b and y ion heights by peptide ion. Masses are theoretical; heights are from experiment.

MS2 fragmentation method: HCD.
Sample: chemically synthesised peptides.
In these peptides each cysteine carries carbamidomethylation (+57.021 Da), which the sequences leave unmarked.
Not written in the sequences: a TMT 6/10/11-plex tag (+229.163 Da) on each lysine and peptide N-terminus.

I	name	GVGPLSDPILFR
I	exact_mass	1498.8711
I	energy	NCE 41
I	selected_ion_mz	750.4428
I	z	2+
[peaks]
175.119;200 <y1>
287.192;200 <b1>
322.187;40 <y2>
386.260;150 <b2>
435.271;30 <y3>
443.282;170 <b3>
540.334;20 <b4>
645.408;1000 <y5>
653.418;60 <b5>
740.450;50 <b6>
855.477;350 <b7>
952.530;10 <b8>
1057.604;10 <y9>
1065.614;20 <b9>
1114.625;30 <y10>

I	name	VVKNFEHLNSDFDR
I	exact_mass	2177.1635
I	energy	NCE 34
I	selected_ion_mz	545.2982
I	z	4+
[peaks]
175.119;170 <y1>
329.239;20 <b1>
393.286;50 <b3++>
437.214;140 <y3>
438.264;400 <b7+++>
450.308;170 <b4++>
475.959;50 <b8+++>
502.233;60 <y8++>
513.973;100 <b9+++>
523.842;170 <b5++>
542.984;10 <b10+++>
552.241;40 <y4>
581.326;80 <b11+++>
588.363;1000 <b6++>
617.318;10 <y13+++>
630.349;10 <b12+++>
639.273;130 <y5>
640.289;40 <y10++>
656.893;250 <b7++>
668.691;60 <b13+++>
713.435;10 <b8++>
753.316;290 <y6>
866.400;90 <y7>
1003.459;10 <y8>

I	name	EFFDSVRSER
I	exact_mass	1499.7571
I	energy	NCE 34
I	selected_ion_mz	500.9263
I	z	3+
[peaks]
175.119;200 <y1>
274.151;10 <y4++>
304.162;20 <y2>
323.685;20 <y5++>
359.213;110 <b1>
367.201;1000 <y6++>
391.194;100 <y3>
498.249;20 <y8++>
506.281;220 <b2>
555.793;20 <b7++>
571.783;60 <y9++>
599.309;10 <b8++>
653.350;60 <b3>
663.830;80 <b9++>
768.377;280 <b4>
855.409;40 <b5>

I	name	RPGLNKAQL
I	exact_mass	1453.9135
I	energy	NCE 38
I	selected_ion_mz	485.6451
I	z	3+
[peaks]
132.102;551 <y1>
193.639;620 <b1++>
260.160;379 <y2>
270.676;310 <b3++>
331.198;69 <y3>
384.240;517 <b5++>
386.271;1000 <b1>
535.332;448 <y8++>
562.869;517 <b6++>
598.387;758 <b7++>
662.417;310 <b8++>
688.456;276 <y4>
767.473;483 <b5>
802.498;345 <y5>
915.582;138 <y6>
972.604;69 <y7>
1069.657;310 <y8>

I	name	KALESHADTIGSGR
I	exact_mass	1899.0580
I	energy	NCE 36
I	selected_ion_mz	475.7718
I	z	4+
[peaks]
175.119;260 <y1>
232.140;20 <y2>
294.218;30 <b1++>
319.172;50 <y3>
329.736;60 <b2++>
375.566;240 <b6+++>
376.194;570 <y4>
386.278;130 <b3++>
399.245;70 <b7+++>
437.587;520 <b8+++>
450.800;580 <b4++>
457.228;20 <y9++>
489.278;250 <y5>
494.316;1000 <b5++>
500.744;20 <y10++>
562.845;150 <b6++>
590.326;370 <y6>
598.364;40 <b7++>
655.877;120 <b8++>
705.353;330 <y7>
776.390;230 <y8>
900.592;30 <b4>
987.624;40 <b5>

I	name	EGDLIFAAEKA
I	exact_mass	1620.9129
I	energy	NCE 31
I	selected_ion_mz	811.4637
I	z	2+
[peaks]
359.213;270 <b1>
447.313;270 <y2>
531.261;1000 <b3>
576.355;220 <y3>
644.345;380 <b4>
647.393;340 <y4>
718.430;260 <y5>
757.429;430 <b5>
766.940;470 <b10++>
865.498;470 <y6>
904.498;230 <b6>
975.535;160 <b7>
978.582;120 <y7>
1046.572;130 <b8>
1091.666;290 <y8>
1175.615;110 <b9>
1263.715;140 <y10>

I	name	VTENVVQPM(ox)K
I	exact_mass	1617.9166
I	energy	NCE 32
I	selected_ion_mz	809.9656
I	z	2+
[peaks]
329.239;833 <b1>
376.276;500 <y1>
430.286;250 <b2>
559.329;417 <b3>
620.364;917 <y3>
673.372;625 <b4>
748.422;208 <y4>
772.440;917 <b5>
847.491;167 <y5>
871.509;833 <b6>
946.559;42 <y6>
999.567;1000 <b7>
1060.602;42 <y7>
1290.693;83 <y9>

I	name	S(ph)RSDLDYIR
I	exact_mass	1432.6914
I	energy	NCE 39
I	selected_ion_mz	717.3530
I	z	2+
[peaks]
175.119;800 <y1>
288.203;70 <y2>
451.266;1000 <y3>
519.272;20 <y8++>
566.293;90 <y4>
679.377;290 <y5>
794.404;50 <y6>
881.436;100 <y7>

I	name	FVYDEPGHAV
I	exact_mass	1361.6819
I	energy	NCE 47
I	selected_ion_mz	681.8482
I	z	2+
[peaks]
118.086;20 <y1>
189.123;20 <y2>
326.182;90 <y3>
377.239;1000 <b1>
383.204;20 <y4>
476.307;620 <b2>
480.257;20 <y5>
639.370;180 <b3>
754.397;840 <b4>
883.440;220 <b5>
980.493;50 <b6>
1037.514;50 <b7>

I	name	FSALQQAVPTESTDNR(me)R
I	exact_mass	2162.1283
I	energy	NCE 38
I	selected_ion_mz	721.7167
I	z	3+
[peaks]
173.121;20 <y2++>
175.119;280 <y1>
230.143;770 <y3++>
287.656;40 <y4++>
338.180;20 <y5++>
345.236;40 <y2>
377.239;140 <b1>
381.696;240 <y6++>
446.218;30 <y7++>
459.279;150 <y3>
464.271;150 <b2>
496.741;30 <y8++>
535.308;980 <b3>
545.268;730 <y9++>
574.306;20 <y4>
594.802;90 <y10++>
630.321;40 <y11++>
648.392;1000 <b4>
675.353;10 <y5>
694.350;30 <y12++>
758.379;30 <y13++>
762.385;30 <y6>
776.450;630 <b5>
814.921;20 <y14++>
850.440;30 <y15++>
893.956;60 <y16++>
904.509;260 <b6>
975.546;370 <b7>
992.476;20 <y8>
1074.615;140 <b8>
1089.528;170 <y9>
1188.597;10 <y10>